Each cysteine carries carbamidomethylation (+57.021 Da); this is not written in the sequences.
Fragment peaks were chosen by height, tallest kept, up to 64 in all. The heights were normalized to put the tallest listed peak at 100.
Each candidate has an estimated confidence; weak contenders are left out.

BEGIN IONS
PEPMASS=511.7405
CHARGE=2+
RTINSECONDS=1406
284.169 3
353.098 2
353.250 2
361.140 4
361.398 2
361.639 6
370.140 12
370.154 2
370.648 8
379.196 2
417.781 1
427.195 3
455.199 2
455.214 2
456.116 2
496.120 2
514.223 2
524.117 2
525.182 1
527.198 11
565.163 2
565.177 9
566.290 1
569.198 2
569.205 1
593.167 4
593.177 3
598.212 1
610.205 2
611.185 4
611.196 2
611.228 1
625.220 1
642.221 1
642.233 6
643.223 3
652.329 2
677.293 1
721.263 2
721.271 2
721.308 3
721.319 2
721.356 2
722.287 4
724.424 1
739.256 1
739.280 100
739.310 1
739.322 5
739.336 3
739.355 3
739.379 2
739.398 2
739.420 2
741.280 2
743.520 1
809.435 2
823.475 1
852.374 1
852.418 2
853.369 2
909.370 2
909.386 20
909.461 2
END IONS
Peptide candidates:
#1 LGLPDY[Phospho]HK | 0.99
Modifications: phosphorylation on Y6; Calculated mass: 1021.4634 Da; Organism: Homo sapiens; Precursor neutral mass: 1021.466 Da; Stretches of unproven order: H7-K8
Interpreted peaks: 284.169: y2, 361.140: y5-H2O++, 370.140: y5++, 455.199: y7++, 456.116: internal PDY[Phospho], 496.120: internal DY[Phospho]H, 527.198: y3, 569.198: internal LPDY[Phospho], 593.177: internal PDY[Phospho]H, 642.233: y4, 721.271: y5-H2O, 721.308: b6-H2O, 739.280: y5, 739.310: b6, 852.374: y6, 909.386: y7

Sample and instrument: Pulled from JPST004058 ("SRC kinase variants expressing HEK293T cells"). This sample is of Homo sapiens origin. Sample details: strain: HEK293T; material: cell lysate; extract: TiO2 phosphopeptide enrichment. Proteins were cut into peptides with trypsin.